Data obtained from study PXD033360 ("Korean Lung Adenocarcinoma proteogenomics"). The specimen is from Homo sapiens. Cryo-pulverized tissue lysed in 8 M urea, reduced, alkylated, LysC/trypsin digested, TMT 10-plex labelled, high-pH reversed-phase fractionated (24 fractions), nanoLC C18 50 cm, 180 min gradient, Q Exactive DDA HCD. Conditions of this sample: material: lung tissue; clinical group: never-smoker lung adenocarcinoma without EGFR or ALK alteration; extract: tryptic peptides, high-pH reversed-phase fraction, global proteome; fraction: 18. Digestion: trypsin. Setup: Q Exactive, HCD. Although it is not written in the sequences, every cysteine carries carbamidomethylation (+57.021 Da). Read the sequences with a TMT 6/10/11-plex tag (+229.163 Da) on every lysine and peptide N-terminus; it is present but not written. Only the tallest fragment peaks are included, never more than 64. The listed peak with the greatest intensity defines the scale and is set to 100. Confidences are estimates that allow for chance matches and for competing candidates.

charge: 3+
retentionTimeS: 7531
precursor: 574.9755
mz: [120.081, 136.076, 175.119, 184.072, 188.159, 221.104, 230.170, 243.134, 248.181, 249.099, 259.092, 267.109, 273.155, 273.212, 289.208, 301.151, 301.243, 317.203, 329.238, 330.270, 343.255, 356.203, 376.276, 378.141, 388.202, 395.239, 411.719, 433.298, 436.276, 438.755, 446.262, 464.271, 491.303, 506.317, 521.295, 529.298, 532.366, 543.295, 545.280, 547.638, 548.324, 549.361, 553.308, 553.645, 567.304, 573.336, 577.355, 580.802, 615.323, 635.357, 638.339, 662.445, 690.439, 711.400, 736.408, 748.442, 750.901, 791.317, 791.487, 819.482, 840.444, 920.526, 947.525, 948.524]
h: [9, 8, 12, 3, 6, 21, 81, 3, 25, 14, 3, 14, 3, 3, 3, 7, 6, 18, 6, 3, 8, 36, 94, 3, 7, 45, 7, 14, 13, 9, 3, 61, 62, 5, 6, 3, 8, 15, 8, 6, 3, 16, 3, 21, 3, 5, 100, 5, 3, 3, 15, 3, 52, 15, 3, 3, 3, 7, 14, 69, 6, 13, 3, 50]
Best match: SFILEEHM[Oxidation]DK
Est. probability: 0.99
Modified residues: oxidation on M8
Calculated monoisotopic mass: 1721.9064 Da
Precursor mass error: -1.0 ppm
Cleavages seen: 9 of 9
From protein: 3-hydroxyisobutyryl-CoA hydrolase, mitochondrial (HIBCH, Q6NVY1)
Location: 258-267
Organism: Homo sapiens
Neutral mass: 1721.905 Da
Residues whose order the peaks leave open: none
Fragment annotation:
ion	m/z
imm F	120.08
tag ion	230.17
internal LE	243.13
internal EH-H2O	249.10
internal EE	259.09
internal EH	267.11
a1	289.21
b1	317.20
y4-CH4SO^2	356.20
y1	376.28
y4^2	388.20
a2	436.28
b2-H2O	446.26
b2	464.27
y2	491.30
b7^2	543.30
a3	549.36
precursor-CH4SO^3	553.65
b3	577.36
y3	638.34
a4	662.45
b4	690.44
y4-CH4SO	711.40
a5	791.49
b5	819.48
y5-CH4SO	840.44
a6	920.53
b6	948.52